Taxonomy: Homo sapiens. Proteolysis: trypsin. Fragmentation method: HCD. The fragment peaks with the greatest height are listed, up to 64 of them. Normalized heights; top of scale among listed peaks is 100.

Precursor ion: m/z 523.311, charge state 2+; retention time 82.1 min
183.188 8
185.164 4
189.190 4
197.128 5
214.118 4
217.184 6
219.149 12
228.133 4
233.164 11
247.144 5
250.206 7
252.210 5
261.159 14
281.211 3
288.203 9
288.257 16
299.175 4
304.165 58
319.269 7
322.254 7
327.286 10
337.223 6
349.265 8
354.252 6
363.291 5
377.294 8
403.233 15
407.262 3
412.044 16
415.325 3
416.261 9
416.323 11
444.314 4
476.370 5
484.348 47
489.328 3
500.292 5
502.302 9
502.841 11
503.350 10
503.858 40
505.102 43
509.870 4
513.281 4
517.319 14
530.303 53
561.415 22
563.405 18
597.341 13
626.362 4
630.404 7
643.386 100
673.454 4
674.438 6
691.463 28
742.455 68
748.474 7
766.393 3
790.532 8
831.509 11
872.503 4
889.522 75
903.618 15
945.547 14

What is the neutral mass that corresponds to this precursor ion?
1044.607 Da, found by subtracting 1.00728 from the m/z and multiplying the difference by 2.

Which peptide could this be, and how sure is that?
1) (carb)-IFVLNQLR [99%]

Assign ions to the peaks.
y2+ at 288.203, y3+ at 416.261, y4+ at 530.303, y5+ at 643.386, y6+ at 742.455, y7+ at 889.522, b2+ at 304.165, b3+ at 403.233, y4-NH3+ at 513.281, y5-NH3+ at 626.362, y7-NH3+ at 872.503, internal FV-CO at 219.149, internal LN at 228.133, internal FV at 247.144

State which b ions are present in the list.
b2 and b3.

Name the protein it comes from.
eIF-2-alpha kinase GCN2 (EIF2AK4, Q9P2K8), residues 948 to 955.

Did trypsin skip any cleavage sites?
None.